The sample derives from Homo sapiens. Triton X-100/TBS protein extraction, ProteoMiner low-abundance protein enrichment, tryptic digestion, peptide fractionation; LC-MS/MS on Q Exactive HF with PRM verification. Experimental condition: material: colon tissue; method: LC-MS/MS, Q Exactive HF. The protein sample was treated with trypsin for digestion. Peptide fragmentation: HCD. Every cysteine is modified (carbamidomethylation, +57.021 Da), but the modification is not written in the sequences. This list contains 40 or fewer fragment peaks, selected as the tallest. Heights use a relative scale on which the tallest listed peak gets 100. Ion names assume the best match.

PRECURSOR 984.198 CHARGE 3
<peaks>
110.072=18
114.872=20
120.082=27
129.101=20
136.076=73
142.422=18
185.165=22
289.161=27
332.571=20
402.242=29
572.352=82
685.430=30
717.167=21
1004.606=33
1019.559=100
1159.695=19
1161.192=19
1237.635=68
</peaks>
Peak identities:
m/z 1019.559: y9
m/z 572.352: y5
m/z 136.076: imm(Y)
m/z 1237.635: y11
m/z 685.430: y6
m/z 402.242: y3
m/z 289.161: y2
First choice: KAVSPLLLTTTNSSEGLSMGNYIGLINR as its M+1 isotope
Confidence in the match: 60%
Precursor neutral mass: 2949.572 Da (M+1 peak)